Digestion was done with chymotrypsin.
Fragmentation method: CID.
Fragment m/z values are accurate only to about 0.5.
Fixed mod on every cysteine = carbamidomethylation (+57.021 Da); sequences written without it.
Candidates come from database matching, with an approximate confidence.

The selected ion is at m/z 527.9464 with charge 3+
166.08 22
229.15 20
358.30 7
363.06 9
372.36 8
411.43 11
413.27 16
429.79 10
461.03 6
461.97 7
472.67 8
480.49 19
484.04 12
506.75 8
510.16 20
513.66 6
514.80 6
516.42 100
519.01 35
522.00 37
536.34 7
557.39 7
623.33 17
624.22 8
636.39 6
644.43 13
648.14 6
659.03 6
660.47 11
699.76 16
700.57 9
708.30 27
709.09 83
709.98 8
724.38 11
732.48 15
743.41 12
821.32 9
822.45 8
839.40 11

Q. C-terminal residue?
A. F, phenylalanine.

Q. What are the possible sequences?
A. SRVTISVDTSKNQF
Probability: 0.99
Other candidates: none

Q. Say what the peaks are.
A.
m/z 166.08: y1
m/z 372.36: b7++
m/z 411.43: y7-H2O++
m/z 429.79: b8++
m/z 480.49: b9++
m/z 522.00: parent-H2O+++
m/z 536.34: y4
m/z 557.39: b5
m/z 623.33: y5
m/z 624.22: y5 iso1
m/z 644.43: b6
m/z 709.09: b13++
m/z 724.38: y6
m/z 743.41: b7
m/z 839.40: y7

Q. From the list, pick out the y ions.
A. y1, y4, y5, y6 and y7.

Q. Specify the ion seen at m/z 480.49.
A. The m/z 480.49 peak is b9++, meaning the first 9 residues (SRVTISVDT), charge 2+.

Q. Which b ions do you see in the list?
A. b5, b6, b7, b8, b9 and b13.

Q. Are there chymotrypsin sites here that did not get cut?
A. No missed cleavages.